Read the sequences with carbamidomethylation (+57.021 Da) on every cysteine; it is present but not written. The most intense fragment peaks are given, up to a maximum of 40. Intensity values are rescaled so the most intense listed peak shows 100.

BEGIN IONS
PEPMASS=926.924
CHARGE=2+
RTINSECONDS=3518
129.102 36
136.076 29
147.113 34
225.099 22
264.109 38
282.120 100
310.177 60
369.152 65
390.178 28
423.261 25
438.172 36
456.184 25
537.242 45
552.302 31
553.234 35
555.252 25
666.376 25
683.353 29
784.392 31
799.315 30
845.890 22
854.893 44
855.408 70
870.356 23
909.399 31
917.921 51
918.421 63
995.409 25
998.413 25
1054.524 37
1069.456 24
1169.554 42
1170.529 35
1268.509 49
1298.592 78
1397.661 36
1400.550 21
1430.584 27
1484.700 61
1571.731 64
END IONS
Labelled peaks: y1-H2O at 129.102, Y immonium at 136.076, y1 at 147.113, internal HS at 225.099, b3-H2O at 264.109, b3 at 282.120, y2 at 310.177, b4 at 369.152, y3 at 423.261, b5-H2O at 438.172, b5 at 456.184, b6-H2O at 537.242, y4 at 552.302, b6 at 555.252, y6 at 784.392, b8 at 799.315, y15-H2O++ at 845.890, y15++ at 854.893, b9 at 870.356, precursor-H2O++ at 917.921, precursor-H2O++ 13C at 918.421, b10 at 998.413, y9 at 1054.524, b11 at 1069.456, y10 at 1169.554, y11 at 1298.592, y12 at 1397.661, b14 at 1430.584, y13 at 1484.700, y14 at 1571.731
Leading candidate: SGHSSVEDAQATMELYK
Confidence: 0.99
Share of listed intensity explained: 78%; Bonds covered: 14 of 16; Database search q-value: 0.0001; Protein match: Interferon-stimulated 20 kDa exonuclease-like 2 (ISG20L2, Q9H9L3); Protein positions: 320-336; Neutral mass: 1851.833 Da; Residues whose order the peaks leave open: S1-G2, T12-M13

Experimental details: The sample derives from Homo sapiens. Sample details: material: cells; extract: anti-Flag immunoprecipitation. Proteolytic enzyme: trypsin. MS/MS on Q Exactive HF, fragmentation by HCD.